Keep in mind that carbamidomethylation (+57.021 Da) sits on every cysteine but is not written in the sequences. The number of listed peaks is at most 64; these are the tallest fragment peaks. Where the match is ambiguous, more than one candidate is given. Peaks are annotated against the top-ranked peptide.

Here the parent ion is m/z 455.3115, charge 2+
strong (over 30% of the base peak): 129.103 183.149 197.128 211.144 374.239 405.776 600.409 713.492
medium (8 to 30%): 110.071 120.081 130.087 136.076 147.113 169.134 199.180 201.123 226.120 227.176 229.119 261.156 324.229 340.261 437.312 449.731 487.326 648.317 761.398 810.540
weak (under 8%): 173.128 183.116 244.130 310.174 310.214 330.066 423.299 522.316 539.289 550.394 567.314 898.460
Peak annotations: 129.10 -> y1-H2O | 130.09 -> y1-NH3 | 147.11 -> y1 | 169.13 -> a2 | 183.15 -> internal PI-CO | 197.13 -> b2 | 199.18 -> internal IL-CO | 211.14 -> internal PI | 227.18 -> internal IL | 244.13 -> y2-NH3 | 261.16 -> y2 | 310.21 -> b3 | 324.23 -> internal PIL | 340.26 -> internal ILI | 374.24 -> y3 | 405.78 -> y7(2+) | 423.30 -> b4 | 437.31 -> internal PILI | 487.33 -> y4 | 550.39 -> internal PILII | 600.41 -> y5 | 713.49 -> y6 | 810.54 -> y7
Potential peptides: {"VPILIINK": "confident"}
Chemical formula: C44H80N10O10
Intensity explained: 81%
Measured neutral mass: 908.608 Da
Order taken from the database: none

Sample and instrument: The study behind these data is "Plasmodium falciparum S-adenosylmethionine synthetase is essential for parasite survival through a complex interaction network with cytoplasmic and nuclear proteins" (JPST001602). Sample conditions: organism: Plasmodium falciparum; strain: NF54; extract: streptavidin pull-down of biotinylated proteins; method: nanoLC-MS/MS Orbitrap Exploris 480 DDA positive mode. The peptides result from digestion with trypsin. Peptides were fragmented with HCD.